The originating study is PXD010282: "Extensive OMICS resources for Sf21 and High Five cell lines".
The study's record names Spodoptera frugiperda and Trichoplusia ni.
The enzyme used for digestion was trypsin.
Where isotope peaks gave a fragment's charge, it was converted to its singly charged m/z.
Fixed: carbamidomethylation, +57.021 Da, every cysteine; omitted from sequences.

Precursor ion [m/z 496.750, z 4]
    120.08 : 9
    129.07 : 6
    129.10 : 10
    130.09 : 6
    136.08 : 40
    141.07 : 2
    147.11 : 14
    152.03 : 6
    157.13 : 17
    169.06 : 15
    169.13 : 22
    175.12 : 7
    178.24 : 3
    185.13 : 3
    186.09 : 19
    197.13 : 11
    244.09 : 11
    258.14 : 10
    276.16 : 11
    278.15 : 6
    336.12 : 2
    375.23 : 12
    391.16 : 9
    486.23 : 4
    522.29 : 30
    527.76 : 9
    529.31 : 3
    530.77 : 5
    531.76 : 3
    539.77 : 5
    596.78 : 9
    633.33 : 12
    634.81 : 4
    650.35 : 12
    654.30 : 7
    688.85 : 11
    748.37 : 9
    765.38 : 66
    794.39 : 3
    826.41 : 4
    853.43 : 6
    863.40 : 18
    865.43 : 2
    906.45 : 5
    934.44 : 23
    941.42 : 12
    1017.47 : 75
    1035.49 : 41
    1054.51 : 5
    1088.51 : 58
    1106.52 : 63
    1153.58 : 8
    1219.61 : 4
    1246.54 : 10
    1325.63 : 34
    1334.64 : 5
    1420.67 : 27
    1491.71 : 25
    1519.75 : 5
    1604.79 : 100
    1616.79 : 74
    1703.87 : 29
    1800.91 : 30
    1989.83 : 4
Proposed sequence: KQQHPEDATAIDQFVEK
ID confidence: almost certain
PTMs: none | Chemical formula: C86H134N24O30 | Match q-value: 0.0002 | Neutral mass: 1982.971 Da | Stretches of unproven order: K1-H4, P5-E6, Q13-F14
Annotated peaks: 147.11 (y1), 276.16 (y2), 375.23 (y3), 650.35 (y5), 765.38 (y6), 522.29 (b4), 748.37 (b6), 863.40 (b7), 934.44 (b8), 1035.49 (b9), 1106.52 (b10), 1219.61 (b11), 1334.64 (b12), 129.10 (y1-H2O), 130.09 (y1-NH3), 258.14 (y2-H2O), 633.33 (y5-NH3), 120.08 (b2-H2O 2+), 1017.47 (b9-H2O), 1088.51 (b10-H2O), 906.45 (a8), 157.13 (int AI-CO), 185.13 (int AI), 244.09 (int DQ), 391.16 (int DQF)